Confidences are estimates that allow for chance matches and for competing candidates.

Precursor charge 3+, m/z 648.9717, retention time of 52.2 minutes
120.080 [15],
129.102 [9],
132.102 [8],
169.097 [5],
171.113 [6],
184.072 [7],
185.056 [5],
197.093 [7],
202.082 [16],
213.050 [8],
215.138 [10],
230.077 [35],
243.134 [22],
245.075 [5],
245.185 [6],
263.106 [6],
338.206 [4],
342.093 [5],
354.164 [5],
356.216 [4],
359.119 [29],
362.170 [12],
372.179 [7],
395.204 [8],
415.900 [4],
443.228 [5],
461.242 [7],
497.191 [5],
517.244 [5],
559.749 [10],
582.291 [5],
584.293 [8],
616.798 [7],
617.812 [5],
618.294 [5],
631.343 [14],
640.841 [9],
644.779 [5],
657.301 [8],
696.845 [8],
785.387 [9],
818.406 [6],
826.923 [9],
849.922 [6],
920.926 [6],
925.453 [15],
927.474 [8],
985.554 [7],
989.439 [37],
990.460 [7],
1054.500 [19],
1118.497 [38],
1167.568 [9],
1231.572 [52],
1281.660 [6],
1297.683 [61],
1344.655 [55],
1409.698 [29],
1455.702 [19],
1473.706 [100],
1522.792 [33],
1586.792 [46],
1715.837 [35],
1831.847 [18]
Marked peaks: 120.080 (imm(F)) | 202.082 (a2) | 213.050 (b2-NH3) | 215.138 (internal EL-CO) | 230.077 (b2) | 243.134 (internal EL) | 245.075 (internal DE) | 338.206 (internal LEI-H2O) | 342.093 (b3-NH3) | 354.164 (internal ELE-H2O) | 356.216 (internal LEI) | 359.119 (b3) | 372.179 (internal ELE) | 395.204 (y3) | 559.749 (y9^2) | 657.301 (y5) | 785.387 (y6) | 849.922 (y14-NH3^2) | 925.453 (y8-CH4SO) | 989.439 (y8) | 1054.500 (y9-CH4SO) | 1118.497 (y9) | 1231.572 (y10) | 1344.655 (y11) | 1409.698 (y12-CH4SO) | 1455.702 (y12-H2O) | 1473.706 (y12) | 1522.792 (y13-CH4SO) | 1586.792 (y13) | 1715.837 (y14)
Leading candidate: NDELEIIEGM(ox)KFDRGY
Conf.: very high
Other candidates: none found
PTMs: oxidation on M10 | Chemical formula: C84H129N21O30S | Calculated mass: 1943.8935 Da | Mass error: -0.1 ppm | Share of listed intensity explained: 70% | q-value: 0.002 | From protein: 60 kDa heat shock protein, mitochondrial (HSPD1, P10809) | Location: 208-223 | Neutral mass: 1943.893 Da | Order not shown by the fragments: N1-D2, G9-M10, F12-D13, R14-Y16

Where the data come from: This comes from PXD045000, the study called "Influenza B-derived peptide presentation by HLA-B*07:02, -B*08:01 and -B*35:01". In terms of species, the sample is from Homo sapiens. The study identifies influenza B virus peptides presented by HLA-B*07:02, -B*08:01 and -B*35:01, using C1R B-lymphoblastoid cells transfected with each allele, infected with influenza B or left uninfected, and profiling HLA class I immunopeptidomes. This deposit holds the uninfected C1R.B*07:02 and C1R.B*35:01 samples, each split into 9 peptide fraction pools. Cryomilled cell lysis, HLA-I immunoaffinity purification with W6/32, acid elution, RP-HPLC fractionation pooled into 9 pools, iRT peptides spiked; DDA LC-MS/MS on Q Exactive Plus. Conditions of this sample: strain: C1R.B*07:02; material: B-lymphoblastoid cells; genotype: transfected with HLA-B*07:02; treatment: uninfected; extract: HLA class I peptides immunopurified with W6/32 antibody; fraction: pool 9. No protease digestion was performed before the peptides were measured.